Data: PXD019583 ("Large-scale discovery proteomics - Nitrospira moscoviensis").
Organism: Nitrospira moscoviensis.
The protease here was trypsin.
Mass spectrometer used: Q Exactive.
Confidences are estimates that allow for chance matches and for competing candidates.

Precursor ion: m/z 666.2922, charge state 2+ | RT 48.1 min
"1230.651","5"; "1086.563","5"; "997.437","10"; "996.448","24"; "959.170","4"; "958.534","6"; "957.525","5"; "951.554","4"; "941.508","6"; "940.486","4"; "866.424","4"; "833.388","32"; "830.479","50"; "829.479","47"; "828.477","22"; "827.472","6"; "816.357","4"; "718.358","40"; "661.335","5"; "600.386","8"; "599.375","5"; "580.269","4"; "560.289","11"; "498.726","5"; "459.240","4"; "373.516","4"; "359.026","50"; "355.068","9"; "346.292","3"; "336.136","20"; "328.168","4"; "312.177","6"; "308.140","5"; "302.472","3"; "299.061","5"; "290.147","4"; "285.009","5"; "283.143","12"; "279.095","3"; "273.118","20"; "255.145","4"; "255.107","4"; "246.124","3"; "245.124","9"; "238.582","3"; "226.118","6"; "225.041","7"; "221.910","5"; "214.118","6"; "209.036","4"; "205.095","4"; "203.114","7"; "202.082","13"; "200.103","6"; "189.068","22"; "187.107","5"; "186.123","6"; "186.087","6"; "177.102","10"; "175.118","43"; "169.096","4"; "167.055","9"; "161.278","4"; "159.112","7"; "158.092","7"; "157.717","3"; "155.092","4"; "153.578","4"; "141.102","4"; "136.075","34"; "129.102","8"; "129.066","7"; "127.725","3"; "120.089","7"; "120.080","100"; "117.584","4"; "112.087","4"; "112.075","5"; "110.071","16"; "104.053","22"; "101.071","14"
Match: MGFYDGTTFHR - confident, 99%
Mods: none; Molecular formula: C60H82N16O17S; Share of listed intensity explained: 46%; From protein: Peptidyl-prolyl cis-trans isomerase (ppiC, A0A0K2GG93); Protein positions: 58-68; Species: Nitrospira moscoviensis; Observed mass: 1330.570 Da
Ions assigned:
m/z 120.08: imm F
m/z 175.12: y1
m/z 718.36: y6
m/z 136.08: imm Y
m/z 833.39: y7
m/z 996.45: y8
m/z 189.07: b2
m/z 104.05: imm M
m/z 336.14: b3
m/z 110.07: imm H
m/z 560.29: y4
m/z 177.10: internal GF-28
m/z 158.09: y1-17
m/z 312.18: y2
m/z 661.34: y5
m/z 498.73: y8^2+
m/z 308.14: a3
m/z 816.36: y7-17
m/z 112.09: imm R-17
m/z 205.10: internal GF
m/z 459.24: y3
m/z 279.10: internal YD